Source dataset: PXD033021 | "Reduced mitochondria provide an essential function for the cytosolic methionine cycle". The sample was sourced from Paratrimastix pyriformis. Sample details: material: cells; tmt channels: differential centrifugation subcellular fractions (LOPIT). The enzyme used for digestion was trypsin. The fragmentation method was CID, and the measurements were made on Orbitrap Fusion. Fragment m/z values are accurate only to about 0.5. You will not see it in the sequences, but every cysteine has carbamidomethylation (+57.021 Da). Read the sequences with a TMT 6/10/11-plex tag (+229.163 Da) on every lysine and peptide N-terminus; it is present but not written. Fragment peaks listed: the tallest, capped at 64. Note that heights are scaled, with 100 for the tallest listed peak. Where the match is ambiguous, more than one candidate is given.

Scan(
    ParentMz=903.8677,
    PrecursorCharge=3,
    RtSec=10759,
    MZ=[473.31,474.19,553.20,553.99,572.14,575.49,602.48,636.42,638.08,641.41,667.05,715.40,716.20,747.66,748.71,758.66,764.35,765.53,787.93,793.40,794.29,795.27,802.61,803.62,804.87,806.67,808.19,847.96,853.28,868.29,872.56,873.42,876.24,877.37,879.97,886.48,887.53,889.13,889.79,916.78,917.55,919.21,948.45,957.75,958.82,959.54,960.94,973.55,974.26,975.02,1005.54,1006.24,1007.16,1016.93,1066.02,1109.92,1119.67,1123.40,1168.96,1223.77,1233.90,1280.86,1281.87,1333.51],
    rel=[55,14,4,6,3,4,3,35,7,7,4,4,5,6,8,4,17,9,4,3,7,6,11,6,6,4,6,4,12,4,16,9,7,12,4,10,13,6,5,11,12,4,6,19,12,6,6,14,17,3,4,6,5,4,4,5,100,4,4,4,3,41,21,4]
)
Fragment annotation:
473.31 → y2+
474.19 → y2+ isotope
636.42 → y3+
667.05 → y10++
715.40 → y11++
764.35 → y4+
765.53 → y4+ isotope
802.61 → b13++
853.28 → b14++
872.56 → b15-H2O++
877.37 → y14++ or y5+
948.45 → y6+
957.75 → b7+
958.82 → b7+ isotope
973.55 → b17++
1005.54 → y7+
1280.86 → b10+
1281.87 → b10+ isotope
Assignment: VAAEIEDPLLPLLTGAIQYPK - secure
PTMs: only the fixed ones; Monoisotopic mass: 2708.5770 Da; Share of listed intensity explained: 46%; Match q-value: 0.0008; Taxon: Paratrimastix pyriformis; Observed mass: 2708.581 Da; Order taken from the database: V1-D7, P8-L10, A16-I17, P20-K21